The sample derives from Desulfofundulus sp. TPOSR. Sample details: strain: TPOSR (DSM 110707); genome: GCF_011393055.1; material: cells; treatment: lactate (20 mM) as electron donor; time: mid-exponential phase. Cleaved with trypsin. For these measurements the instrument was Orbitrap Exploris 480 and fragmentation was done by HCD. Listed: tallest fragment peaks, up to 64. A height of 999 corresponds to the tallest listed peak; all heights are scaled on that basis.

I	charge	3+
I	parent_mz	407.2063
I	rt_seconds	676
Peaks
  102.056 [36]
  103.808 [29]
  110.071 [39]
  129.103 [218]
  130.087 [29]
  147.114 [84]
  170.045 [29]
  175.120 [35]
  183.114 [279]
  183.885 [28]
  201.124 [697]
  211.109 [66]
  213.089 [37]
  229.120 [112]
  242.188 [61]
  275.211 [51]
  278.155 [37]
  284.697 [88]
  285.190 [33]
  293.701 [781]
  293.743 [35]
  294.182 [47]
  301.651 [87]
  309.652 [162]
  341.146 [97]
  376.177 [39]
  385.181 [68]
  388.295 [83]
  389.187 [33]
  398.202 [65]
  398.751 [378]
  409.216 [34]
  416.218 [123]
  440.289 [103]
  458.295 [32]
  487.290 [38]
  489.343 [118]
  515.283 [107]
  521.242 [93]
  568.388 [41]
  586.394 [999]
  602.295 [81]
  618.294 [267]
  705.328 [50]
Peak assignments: 147.114: y(1), 278.155: y(2), 521.242: y(4), 618.294: y(5), 309.652: y(5)²⁺, 705.328: y(6), 416.218: b(4), 515.283: b(5), 129.103: y(1)-H2O, 130.087: y(1)-NH3, 389.187: y(3)-NH3, 398.202: b(4)-H2O, 487.290: a(5)
Peptide call: DKTAVSPDQMK, 99%
Mass error: +4.6 ppm | Bond coverage: 6 of 10 | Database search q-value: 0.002 | Residues whose order the peaks leave open: D1-A4, D8-Q9